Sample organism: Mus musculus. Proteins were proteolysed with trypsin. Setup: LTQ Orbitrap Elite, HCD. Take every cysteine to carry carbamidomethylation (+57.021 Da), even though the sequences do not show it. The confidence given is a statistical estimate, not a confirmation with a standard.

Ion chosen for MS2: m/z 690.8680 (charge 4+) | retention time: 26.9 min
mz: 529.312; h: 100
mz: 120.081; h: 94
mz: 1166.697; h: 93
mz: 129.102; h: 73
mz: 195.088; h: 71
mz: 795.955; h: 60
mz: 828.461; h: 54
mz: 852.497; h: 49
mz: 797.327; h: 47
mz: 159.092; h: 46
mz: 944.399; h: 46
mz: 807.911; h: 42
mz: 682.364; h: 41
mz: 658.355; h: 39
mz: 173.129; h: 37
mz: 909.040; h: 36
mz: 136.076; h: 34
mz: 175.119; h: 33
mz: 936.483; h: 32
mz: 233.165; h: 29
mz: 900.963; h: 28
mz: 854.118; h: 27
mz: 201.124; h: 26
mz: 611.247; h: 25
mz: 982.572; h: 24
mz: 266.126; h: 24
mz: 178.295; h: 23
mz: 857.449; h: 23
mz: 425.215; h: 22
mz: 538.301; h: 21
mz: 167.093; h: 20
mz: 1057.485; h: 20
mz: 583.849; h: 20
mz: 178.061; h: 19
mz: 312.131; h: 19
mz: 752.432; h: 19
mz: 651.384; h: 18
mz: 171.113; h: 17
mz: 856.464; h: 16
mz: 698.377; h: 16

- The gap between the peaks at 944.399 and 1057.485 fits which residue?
  Gap 113.086: leucine or isoleucine (L/I), residue mass 113.084.

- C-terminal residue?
  R (arginine).

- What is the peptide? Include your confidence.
  GHATDEWFLLSSHIPLKGIEPGSLR, probability 99%

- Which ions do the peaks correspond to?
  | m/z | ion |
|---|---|
| 120.081 | imm. F |
| 159.092 | imm. W |
| 167.093 | a2 |
| 171.113 | int GI |
| 173.129 | int LS-28 |
| 175.119 | y1 |
| 195.088 | b2 |
| 201.124 | int LS |
| 266.126 | b3 |
| 312.131 | int SSH |
| 425.215 | int LSSH |
| 529.312 | y5 |
| 583.849 | y11^2 |
| 611.247 | b6 |
| 658.355 | y6 |
| 752.432 | y14^2 |
| 795.955 | y15^2 |
| 797.327 | b7 |
| 828.461 | y8 |
| 852.497 | y16^2 |
| 909.040 | y17^2 |
| 944.399 | b8 |
| 982.572 | y18^2 |
| 1057.485 | b9 |
| 1166.697 | y11 |

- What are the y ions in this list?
  y1, y5, y6, y8, y11, y14, y15, y16, y17 and y18.

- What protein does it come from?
  Ras GTPase-activating protein 1 (Rasa1, E9PYG6), residues 674 to 698.

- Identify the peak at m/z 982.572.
  m/z 982.572: y18^2, the last 18 residues (FLLSSHIPLKGIEPGSLR), charge 2+.